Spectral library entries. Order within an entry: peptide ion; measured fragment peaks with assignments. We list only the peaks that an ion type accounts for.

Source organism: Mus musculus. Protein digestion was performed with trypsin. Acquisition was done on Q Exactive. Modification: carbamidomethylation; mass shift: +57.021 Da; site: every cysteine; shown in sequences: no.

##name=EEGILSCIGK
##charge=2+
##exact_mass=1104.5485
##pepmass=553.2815
Product m/z rel_int     assignment
677.365     100         y6
564.281     65          y5
241.082     33          b2-H2O
847.470     32          y8
204.134     25          y2
231.098     22          a2
477.249     19          y4
317.218     16          y3
361.154     16          LSC internal
248.070     15          SC internal
343.144     15          LSC-H2O internal
411.187     14          b4-H2O
298.103     13          b3-H2O
259.092     6           b2
316.114     6           b3
246.127     6           CI-CO internal
186.124     5           y2-H2O
659.354     5           y6-H2O
790.449     5           y7
147.113     5           y1
418.175     5           SCIG internal
274.122     4           CI internal
Reliability: confident, 99%

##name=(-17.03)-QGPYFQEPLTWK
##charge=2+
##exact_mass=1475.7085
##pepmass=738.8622
Product m/z rel_int     assignment
401.182     100         a4
266.113     65          b3
644.376     65          y5
884.451     25          y7-NH3
434.239     24          y3
901.476     13          y7
1048.541    11          y8
429.176     11          b4
333.191     11          y2
755.405     10          y6-H2O
773.420     9           y6
576.242     9           b5
147.113     8           y1
136.075     6           immonium Y
159.091     5           immonium W
Reliability: confident, 99%